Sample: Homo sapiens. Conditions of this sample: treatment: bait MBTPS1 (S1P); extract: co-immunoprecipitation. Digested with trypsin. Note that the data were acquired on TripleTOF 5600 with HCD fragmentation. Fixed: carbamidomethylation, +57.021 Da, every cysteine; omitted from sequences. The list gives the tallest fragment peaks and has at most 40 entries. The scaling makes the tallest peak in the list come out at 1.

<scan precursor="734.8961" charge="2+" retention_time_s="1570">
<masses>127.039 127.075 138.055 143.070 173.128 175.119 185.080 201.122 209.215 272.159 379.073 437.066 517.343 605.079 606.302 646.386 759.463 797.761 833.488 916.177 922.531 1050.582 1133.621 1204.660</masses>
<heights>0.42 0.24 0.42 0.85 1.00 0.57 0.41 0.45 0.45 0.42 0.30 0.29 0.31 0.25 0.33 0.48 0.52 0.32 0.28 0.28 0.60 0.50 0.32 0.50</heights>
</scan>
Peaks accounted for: a2 at 173.13, y1 at 175.12, b2 at 201.12, b3 at 272.16, y4 at 517.34, y5 at 646.39, y6 at 759.46, y7 at 922.53, y8 at 1050.58, y9-CH4SO at 1133.62, y10-CH4SO at 1204.66
Match: SIAM[Oxidation]QYLELTKR, probability 99%
Chemical formula: C64H109N17O20S
Theoretical neutral mass: 1467.7756 Da
Intensity explained: 54%
Bond coverage: 8 of 11
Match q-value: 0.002
Source protein: von Willebrand factor A domain-containing protein 8 (VWA8, A3KMH1)
Location: 118-129
Neutral mass: 1467.778 Da